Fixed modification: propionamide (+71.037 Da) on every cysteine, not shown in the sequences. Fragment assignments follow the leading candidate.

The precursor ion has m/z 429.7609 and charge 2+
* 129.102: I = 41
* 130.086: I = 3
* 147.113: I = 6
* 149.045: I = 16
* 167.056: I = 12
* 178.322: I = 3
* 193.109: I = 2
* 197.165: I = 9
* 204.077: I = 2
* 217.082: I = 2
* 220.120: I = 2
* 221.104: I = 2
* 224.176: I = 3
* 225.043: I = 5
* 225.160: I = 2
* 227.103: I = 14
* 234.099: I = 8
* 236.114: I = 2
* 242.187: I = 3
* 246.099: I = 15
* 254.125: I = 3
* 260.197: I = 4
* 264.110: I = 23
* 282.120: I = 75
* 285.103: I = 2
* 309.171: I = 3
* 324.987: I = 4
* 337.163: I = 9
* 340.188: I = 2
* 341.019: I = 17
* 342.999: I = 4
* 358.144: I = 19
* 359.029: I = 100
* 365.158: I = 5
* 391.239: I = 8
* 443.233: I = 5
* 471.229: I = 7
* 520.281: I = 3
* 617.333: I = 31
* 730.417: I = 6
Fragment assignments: 147.113 (y1) | 260.197 (y2) | 391.239 (y3) | 520.281 (y4) | 617.333 (y5) | 309.171 (y5++) | 730.417 (y6) | 242.187 (b2) | 129.102 (y1-H2O) | 130.086 (y1-NH3) | 224.176 (b2-H2O) | 225.160 (b2-NH3)
Sequence: KLPEMLK
Conf.: fairly confident, 90%
Other candidates: none
PTMs: none | Elemental formula: C39H71N9O10S | Error: +3.2 ppm | Bond coverage: 6 of 6 | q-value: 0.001 | Order taken from the database: none

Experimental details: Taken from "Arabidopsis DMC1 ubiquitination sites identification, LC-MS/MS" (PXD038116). Sample conditions: organism: Arabidopsis thaliana; material: recombinant DMC1 protein purified from Escherichia coli; treatment: in vitro ubiquitination assay. The enzyme used for digestion was trypsin. What were the spectra measured on? Orbitrap Fusion Lumos.